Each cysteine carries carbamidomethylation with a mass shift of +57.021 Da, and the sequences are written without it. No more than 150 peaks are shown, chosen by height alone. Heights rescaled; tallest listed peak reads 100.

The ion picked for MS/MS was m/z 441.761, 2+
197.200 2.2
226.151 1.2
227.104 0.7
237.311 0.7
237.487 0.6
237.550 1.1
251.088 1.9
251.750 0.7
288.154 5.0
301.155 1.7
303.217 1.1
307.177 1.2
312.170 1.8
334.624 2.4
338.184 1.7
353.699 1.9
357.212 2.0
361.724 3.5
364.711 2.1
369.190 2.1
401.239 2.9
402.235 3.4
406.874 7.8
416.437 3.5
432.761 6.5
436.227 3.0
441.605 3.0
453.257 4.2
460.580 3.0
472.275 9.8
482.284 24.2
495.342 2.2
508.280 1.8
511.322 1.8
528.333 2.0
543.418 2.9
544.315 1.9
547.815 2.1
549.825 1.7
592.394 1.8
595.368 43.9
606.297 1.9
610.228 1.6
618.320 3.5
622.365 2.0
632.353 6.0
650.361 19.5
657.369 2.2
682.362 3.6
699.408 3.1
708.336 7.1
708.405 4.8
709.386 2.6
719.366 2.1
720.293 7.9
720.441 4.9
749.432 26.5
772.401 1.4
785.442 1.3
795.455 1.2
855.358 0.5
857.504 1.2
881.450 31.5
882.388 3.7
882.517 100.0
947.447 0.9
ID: SK(+72.02)LAVHR, 0.70
Fragment annotation:
- 482.28: y4
- 595.37: y5 +L
- 288.15: b2 +SK(+72.02)
- 401.24: b3 +L
- 472.28: b4 +A
- 708.41: b6 +VH
- 432.76: precursor-H2O^2
- 882.52: precursor

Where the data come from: Sample species: Mus musculus. Sample details: material: kidney. Enzyme: trypsin. The mass spectrometer was timsTOF Pro. Multiply charged fragments may be listed at their singly charged m/z, since the data were charge-deconvoluted.